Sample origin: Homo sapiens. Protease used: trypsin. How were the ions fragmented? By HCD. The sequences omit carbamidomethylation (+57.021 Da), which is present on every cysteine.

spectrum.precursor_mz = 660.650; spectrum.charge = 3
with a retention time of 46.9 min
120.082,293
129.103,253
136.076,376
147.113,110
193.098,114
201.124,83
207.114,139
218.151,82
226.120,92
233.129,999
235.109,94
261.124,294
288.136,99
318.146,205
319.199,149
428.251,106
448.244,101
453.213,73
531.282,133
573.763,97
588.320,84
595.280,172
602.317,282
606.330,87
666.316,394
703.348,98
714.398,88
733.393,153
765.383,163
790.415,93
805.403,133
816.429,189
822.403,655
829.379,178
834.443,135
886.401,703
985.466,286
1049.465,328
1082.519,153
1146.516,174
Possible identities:
1) LDKASFATPYGYAM[+15.9949]ETAK (probable)
Mods: oxidation on M14
Elemental formula: C89H134N20O29S
Bonds covered: 12 of 17
Protein match: Probable bifunctional dTTP/UTP pyrophosphatase/methyltransferase protein (ASMTL, O95671)
Position in protein: 46-63
Measured neutral mass: 1978.928 Da
Annotated peaks:
- 147.113: y1
- 218.151: y2
- 319.199: y3
- 448.244: y4
- 595.280: y5
- 666.316: y6
- 829.379: y7
- 886.401: y8
- 1049.465: y9
- 1146.516: y10
- 573.763: y10²⁺
- 428.251: b4
- 733.393: b7
- 834.443: b8
- 129.103: y1-H2O
- 531.282: y5-CH4SO
- 602.317: y6-CH4SO
- 765.383: y7-CH4SO
- 822.403: y8-CH4SO
- 985.466: y9-CH4SO
- 1082.519: y10-CH4SO
- 816.429: b8-H2O
- 201.124: a2
- 207.114: internal SF-CO
- 233.129: internal PY-CO
- 235.109: internal SF
- 261.124: internal PY
- 318.146: internal PYG
- 120.082: immonium F
- 136.076: immonium Y